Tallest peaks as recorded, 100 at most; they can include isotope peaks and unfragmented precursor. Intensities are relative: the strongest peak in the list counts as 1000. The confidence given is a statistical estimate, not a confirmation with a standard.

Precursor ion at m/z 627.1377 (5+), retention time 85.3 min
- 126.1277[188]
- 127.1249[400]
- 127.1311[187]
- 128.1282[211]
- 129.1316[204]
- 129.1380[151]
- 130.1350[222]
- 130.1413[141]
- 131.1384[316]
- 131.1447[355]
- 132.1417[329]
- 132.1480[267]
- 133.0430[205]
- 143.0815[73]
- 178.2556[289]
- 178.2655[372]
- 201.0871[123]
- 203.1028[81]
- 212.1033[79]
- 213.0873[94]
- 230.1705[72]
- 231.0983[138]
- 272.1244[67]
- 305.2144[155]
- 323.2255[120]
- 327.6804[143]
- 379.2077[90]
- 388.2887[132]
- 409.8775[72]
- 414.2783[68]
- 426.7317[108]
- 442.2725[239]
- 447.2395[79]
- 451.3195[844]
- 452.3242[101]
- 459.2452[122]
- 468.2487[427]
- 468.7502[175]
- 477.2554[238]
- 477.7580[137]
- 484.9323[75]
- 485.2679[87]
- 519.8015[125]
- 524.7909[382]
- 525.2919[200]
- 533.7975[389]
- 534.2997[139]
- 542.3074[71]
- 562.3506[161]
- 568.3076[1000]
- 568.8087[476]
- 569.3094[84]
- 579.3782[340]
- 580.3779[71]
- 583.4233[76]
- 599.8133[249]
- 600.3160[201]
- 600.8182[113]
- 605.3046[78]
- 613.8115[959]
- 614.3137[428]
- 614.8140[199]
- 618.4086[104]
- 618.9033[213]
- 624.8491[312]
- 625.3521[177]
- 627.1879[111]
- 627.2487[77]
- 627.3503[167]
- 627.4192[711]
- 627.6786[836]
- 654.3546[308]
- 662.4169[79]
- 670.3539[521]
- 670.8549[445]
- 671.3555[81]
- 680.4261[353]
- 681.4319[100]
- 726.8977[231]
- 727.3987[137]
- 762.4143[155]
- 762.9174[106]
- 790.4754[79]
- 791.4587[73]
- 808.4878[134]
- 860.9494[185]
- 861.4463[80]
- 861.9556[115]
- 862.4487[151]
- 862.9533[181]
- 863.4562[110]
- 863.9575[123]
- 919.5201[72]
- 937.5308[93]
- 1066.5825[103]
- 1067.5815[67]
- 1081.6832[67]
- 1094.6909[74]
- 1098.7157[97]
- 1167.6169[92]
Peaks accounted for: 451.3195 y1, 579.3782 y2, 680.4261 y3, 808.4878 y4, 937.5308 y5, 1167.6169 y7, 442.2725 b1, 654.3546 b3, 327.6804 b3++, 426.7317 b5++, 477.2554 b6++, 1066.5825 b7, 533.7975 b7++, 613.8115 b8++, 670.3539 b9++, 726.8977 b10++, 762.4143 b11++, 862.4487 b13++, 562.3506 y2-NH3, 662.4169 y3-H2O, 790.4754 y4-H2O, 791.4587 y4-NH3, 919.5201 y5-H2O, 468.2487 b6-H2O++, 524.7909 b7-H2O++, 414.2783 a1, 143.0815 int. AA, 201.0871 int. AE, 203.1028 int. TT, 213.0873 int. PD, 231.0983 int. TE, 272.1244 int. AAE, 133.0430 Imm-C(cam), 305.2144 whole tag, 126.1277 reporter ion, 127.1249 reporter ion, 127.1311 reporter ion, 128.1282 reporter ion, 129.1316 reporter ion, 129.1380 reporter ion, 130.1350 reporter ion, 130.1413 reporter ion, 131.1384 reporter ion, 131.1447 reporter ion, 132.1417 reporter ion, 132.1480 reporter ion, 452.3242 y1 iso1, 468.7502 b6-H2O++ iso1, 477.7580 b6++ iso1, 525.2919 b7-H2O++ iso1, 534.2997 b7++ iso1, 580.3779 y2 iso1, 614.3137 b8++ iso1, 614.8140 b8++ iso2, 670.8549 b9++ iso1, 671.3555 b9++ iso2, 681.4319 y3 iso1, 727.3987 b10++ iso1, 762.9174 b11++ iso1, 862.9533 b13++ iso1, 863.4562 b13++ iso2, 863.9575 b13++ iso3, 1067.5815 b7 iso1
Proposed peptide: [TMTpro]-HPDPTTLC[Carbamidomethyl]LIAAEAGLTEEQTQK[TMTpro] (secure, 99%)
PTMs: a TMTpro tag on the N-terminus, carbamidomethylation on C8 and a TMTpro tag on K23
Formula: C123[13C]14H225N31[15N]4O45S
Share of listed intensity explained: 65%
Protein: Homeodomain-only protein (Hopx, Q8R1H0)
Organism: Mus musculus
Order not shown by the fragments: P2-D3, P4-T5, A12-E13, A14-L16, T17-E18

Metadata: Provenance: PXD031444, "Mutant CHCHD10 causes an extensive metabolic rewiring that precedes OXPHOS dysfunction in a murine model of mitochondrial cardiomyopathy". organism=Mus musculus. The sample: material: heart. The digestion used trypsin. Peptides were fragmented with HCD and the spectra were recorded on Orbitrap Fusion Lumos.